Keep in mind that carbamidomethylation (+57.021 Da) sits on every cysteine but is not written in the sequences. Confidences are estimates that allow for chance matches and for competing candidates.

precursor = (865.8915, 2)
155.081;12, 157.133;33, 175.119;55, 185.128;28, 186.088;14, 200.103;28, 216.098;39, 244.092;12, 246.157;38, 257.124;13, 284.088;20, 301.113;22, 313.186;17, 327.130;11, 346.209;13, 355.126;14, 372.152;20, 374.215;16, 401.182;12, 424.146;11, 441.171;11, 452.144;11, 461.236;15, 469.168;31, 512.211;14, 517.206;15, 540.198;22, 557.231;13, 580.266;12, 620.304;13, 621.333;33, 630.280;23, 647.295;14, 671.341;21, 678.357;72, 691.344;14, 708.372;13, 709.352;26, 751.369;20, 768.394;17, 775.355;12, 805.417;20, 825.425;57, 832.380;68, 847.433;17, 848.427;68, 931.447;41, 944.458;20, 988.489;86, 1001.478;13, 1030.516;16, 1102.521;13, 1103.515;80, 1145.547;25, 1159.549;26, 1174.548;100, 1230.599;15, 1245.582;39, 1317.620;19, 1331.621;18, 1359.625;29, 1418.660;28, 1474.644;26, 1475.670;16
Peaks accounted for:
175.119  y1+
621.333  y5+
678.357  y6+
825.425  y7+
988.489  y8+
1103.515  y9+
1174.548  y10+
1245.582  y11+
1359.625  y12+
1474.644  y13+
257.124  b3+
372.152  b4+
557.231  b6+
355.126  b4-NH3+
469.168  b5-NH3+
540.198  b6-NH3+
155.081  int GP
186.088  int GQ
216.098  int QD-CO
244.092  int QD
301.113  int GQD
Sequence: AGQDNAADYFGPSYVR - 99%
PTMs: none; Formula: C76H107N21O26; Precursor mass error: -0.7 ppm; Intensity explained: 47%; Bonds covered: 10 of 15; Source protein: Histidinol-phosphate aminotransferase (hisC, Q1LQH3); Observed mass: 1729.768 Da

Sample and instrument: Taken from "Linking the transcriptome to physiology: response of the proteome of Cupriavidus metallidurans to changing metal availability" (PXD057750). Species of origin: Cupriavidus metallidurans CH34. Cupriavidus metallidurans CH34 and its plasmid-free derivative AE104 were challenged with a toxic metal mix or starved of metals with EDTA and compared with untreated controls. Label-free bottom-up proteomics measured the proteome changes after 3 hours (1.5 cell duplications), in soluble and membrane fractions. Proteins were subjected to digestion with trypsin. Instrument and fragmentation method: Orbitrap Exploris 480, HCD.